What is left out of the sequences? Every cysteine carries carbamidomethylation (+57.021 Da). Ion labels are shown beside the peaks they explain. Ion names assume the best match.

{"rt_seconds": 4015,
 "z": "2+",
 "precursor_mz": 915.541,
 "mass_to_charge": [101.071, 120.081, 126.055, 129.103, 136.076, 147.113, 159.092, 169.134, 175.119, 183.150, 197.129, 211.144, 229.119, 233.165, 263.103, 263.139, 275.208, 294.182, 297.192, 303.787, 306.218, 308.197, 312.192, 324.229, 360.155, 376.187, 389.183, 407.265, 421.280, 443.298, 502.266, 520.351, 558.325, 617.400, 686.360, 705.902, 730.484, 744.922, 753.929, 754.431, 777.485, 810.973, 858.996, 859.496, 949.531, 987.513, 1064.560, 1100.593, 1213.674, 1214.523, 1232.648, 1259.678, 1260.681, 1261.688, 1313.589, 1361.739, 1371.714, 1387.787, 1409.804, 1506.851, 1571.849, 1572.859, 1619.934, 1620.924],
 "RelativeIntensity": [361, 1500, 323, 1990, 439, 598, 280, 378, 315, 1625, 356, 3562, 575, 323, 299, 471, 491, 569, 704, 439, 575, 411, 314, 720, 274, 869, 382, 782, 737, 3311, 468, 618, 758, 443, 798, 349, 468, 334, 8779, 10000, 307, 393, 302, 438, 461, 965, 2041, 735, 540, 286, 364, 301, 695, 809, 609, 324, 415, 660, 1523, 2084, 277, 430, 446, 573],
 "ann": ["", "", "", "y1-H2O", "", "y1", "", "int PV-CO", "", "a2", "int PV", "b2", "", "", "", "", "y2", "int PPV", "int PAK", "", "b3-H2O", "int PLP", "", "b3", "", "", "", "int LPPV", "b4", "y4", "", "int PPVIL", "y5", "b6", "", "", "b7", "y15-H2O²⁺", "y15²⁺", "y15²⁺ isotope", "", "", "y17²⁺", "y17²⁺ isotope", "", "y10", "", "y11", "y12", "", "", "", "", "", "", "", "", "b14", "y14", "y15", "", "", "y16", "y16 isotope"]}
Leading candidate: LPLPPVILGSLGDDPAKK
ID confidence: 99%
Monoisotopic mass: 1829.0662 Da; Share of listed intensity explained: 74%; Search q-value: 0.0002; Precursor neutral mass: 1829.067 Da; Residues whose order the peaks leave open: P5-V6, G9-D13, P15-A16

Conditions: The sample was obtained from Actinia fragacea. The sample: extract: SDT buffer protein extract, trypsin digest. Proteolysis was carried out with trypsin. Setup: Q Exactive HF, HCD.